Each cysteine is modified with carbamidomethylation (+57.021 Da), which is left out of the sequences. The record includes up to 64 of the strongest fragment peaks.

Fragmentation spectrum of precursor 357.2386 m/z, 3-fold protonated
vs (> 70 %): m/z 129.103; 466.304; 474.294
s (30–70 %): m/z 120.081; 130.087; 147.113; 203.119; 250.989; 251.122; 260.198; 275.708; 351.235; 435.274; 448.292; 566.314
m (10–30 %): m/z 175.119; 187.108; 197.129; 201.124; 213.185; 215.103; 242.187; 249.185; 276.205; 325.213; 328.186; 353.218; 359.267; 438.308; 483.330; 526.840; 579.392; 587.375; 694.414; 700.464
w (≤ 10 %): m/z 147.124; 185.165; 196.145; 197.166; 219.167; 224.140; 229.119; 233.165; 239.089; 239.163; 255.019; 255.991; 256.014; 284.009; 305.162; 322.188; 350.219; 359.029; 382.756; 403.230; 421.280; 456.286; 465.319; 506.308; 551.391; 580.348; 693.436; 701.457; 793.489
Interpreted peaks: 129.103 (y1-18) | 130.087 (y1-17) | 147.113 (y1) | 187.108 (DV-28 internal) | 201.124 (ID-28 internal) | 215.103 (DV internal) | 224.140 (b2-18) | 229.119 (ID internal) | 233.165 (b4-18^2) | 242.187 (y2-18) | 260.198 (y2) | 328.186 (IDV internal) | 351.235 (prec-18^3) | 353.218 (b3-17) | 359.267 (y3) | 456.286 (y4-18) | 465.319 (b4-18) | 466.304 (b4-17) | 474.294 (y4) | 483.330 (b4) | 579.392 (b5-17) | 587.375 (y5) | 693.436 (b6-18) | 694.414 (b6-17) | 700.464 (y6) | 793.489 (b7-17)
Plausible peptides: {"QLKLIDVLK": "99%"}
Mods: none
Chemical formula: C50H92N12O13
Precursor error: +3.1 ppm
Intensity explained: 56%
Protein match: Testis-expressed protein 9 (TEX9, Q8N6V9)
Protein positions: 355-363
Organism: Homo sapiens
Residues whose order the peaks leave open: Q1-K3

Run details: Taxonomy: Homo sapiens. Digestion of the proteins employed trypsin. Fragmentation type: HCD.